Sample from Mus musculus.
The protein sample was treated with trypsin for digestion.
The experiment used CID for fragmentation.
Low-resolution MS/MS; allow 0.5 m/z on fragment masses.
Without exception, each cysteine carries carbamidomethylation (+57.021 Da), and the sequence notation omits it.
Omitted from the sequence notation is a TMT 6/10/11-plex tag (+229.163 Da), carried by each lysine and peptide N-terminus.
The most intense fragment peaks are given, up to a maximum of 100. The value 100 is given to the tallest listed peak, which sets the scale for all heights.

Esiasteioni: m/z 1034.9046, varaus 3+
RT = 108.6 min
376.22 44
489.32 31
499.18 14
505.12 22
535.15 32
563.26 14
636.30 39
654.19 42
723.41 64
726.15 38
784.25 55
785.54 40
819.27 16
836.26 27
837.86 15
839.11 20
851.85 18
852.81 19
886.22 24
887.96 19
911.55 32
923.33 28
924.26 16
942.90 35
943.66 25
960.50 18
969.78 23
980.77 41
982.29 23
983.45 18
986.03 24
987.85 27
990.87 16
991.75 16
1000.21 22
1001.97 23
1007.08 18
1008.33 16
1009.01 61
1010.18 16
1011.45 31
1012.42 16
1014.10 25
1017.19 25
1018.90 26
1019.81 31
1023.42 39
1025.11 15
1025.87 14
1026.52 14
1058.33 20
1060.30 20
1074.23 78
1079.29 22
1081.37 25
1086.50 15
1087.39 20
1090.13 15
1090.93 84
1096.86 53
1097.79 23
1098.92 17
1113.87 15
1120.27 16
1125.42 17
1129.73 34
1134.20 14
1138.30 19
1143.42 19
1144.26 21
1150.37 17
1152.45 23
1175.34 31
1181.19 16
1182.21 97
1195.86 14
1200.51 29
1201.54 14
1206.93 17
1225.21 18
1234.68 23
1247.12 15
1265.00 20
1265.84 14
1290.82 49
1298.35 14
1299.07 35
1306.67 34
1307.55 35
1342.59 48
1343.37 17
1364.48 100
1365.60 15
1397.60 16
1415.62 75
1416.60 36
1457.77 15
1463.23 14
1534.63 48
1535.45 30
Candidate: SILQLPETELGEYSLGGYSISFLK (good)
Mods: only the fixed ones | Mass error: -0.7 ppm | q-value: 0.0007 | Protein's organism: Mus musculus | Observed mass: 3101.692 Da | Stretches of unproven order: S1-L5, P6-Y13, S14-L15
Peak identities: 376.22 (y1), 489.32 (y2), 636.30 (y3), 723.41 (y4), 784.25 (b5), 851.85 (b13++), 942.90 (b15-H2O++), 980.77 (b16++), 1009.01 (b17++), 1086.50 (y7), 1090.93 (b18++), 1134.20 (b19++), 1143.42 (y8), 1200.51 (y9), 1201.54 (y9 isotope), 1225.21 (b21-H2O++), 1307.55 (b22++), 1364.48 (b23++)